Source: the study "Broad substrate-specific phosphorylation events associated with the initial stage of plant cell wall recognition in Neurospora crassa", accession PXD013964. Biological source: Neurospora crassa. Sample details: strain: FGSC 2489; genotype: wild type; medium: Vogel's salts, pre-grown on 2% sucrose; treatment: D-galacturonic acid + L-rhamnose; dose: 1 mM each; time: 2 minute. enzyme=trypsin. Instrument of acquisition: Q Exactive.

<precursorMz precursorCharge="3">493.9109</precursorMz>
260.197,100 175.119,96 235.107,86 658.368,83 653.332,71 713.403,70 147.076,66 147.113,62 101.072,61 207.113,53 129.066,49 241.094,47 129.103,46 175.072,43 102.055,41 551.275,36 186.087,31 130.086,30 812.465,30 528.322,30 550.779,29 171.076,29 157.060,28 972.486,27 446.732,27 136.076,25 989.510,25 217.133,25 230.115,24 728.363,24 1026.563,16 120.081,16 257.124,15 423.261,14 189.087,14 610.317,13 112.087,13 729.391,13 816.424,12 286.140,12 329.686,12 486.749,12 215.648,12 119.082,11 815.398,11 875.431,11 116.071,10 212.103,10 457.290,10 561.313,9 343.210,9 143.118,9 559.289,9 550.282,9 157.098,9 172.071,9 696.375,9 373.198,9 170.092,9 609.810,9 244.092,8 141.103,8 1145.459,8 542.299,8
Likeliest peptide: SSSTQPFGEEVRR
Assignment confidence: very strong
Calculated monoisotopic mass: 1478.7114 Da
Share of listed intensity explained: 37%
Cleavages seen: 8 of 12
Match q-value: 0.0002
Protein: nitric oxide dioxygenase (NCU10051, Q7S074)
Observed mass: 1478.711 Da
Stretches of unproven order: G8-E10, V11-R12
Fragment ions:
* 101.07 = Imm-Q
* 102.06 = Imm-E
* 112.09 = Imm-R-NH3
* 120.08 = Imm-F
* 147.08 = a2
* 157.06 = b2-H2O
* 175.07 = b2
* 175.12 = y1
* 215.65 = y3++
* 244.09 = b3-H2O
* 373.20 = y6++
* 446.73 = y7++
* 486.75 = y8-NH3++
* 542.30 = y4-NH3
* 550.28 = y9-H2O++
* 550.78 = y9-NH3++
* 559.29 = y9++
* 609.81 = y10++
* 653.33 = y11++
* 728.36 = y6-NH3
* 875.43 = y7-NH3
* 972.49 = y8-NH3
* 989.51 = y8